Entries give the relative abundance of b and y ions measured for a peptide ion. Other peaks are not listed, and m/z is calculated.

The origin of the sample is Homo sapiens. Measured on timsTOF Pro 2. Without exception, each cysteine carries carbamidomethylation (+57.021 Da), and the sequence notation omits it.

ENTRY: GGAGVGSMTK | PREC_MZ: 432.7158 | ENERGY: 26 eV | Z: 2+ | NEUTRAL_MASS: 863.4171
807.403 <2> [y9] 750.381 <15> [y8] 679.344 <100> [y7]
622.323 <34> [y6] 617.271 <2> [b8] 523.254 <82> [y5]
486.231 <2> [b7] 466.233 <15> [y4] 379.201 <6> [y3]
342.177 <5> [b5] 248.160 <10> [y2] 243.109 <17> [b4]

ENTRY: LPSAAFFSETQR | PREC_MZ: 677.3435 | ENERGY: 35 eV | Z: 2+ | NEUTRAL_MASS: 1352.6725
1240.596 <31> [y11] 1143.543 <36> [y10] 1056.511 <42> [y9]
985.474 <46> [y8] 914.437 <54> [y7] 767.368 <49> [y6]
620.300 <43> [y5] 587.319 <18> [b6] 533.268 <33> [y4]
440.250 <28> [b5] 404.225 <41> [y3] 369.213 <100> [b4]
303.178 <19> [y2] 298.176 <21> [b3]

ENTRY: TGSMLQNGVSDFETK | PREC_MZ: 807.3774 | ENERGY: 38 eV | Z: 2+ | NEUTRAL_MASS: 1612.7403
1237.606 <31> [y11] 1124.522 <36> [y10] 996.463 <59> [y9]
888.424 <88> [b9] 882.420 <34> [y8] 825.399 <22> [y7]
789.356 <42> [b8] 732.334 <10> [b7] 726.330 <51> [y6]
639.298 <24> [y5] 618.292 <61> [b6] 524.271 <100> [y4]
490.233 <49> [b5] 377.203 <9> [y3] 377.149 <31> [b4]
248.160 <97> [y2] 246.108 <52> [b3]

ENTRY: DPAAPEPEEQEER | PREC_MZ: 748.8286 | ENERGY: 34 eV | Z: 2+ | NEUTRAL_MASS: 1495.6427
1142.496 <51> [y9] 1045.443 <6> [y8] 916.401 <14> [y7]
690.305 <17> [y5] 581.257 <32> [b6] 561.263 <31> [y4]
452.214 <24> [b5] 433.204 <27> [y3] 355.161 <100> [b4]
304.162 <19> [y2] 284.124 <40> [b3] 213.087 <26> [b2]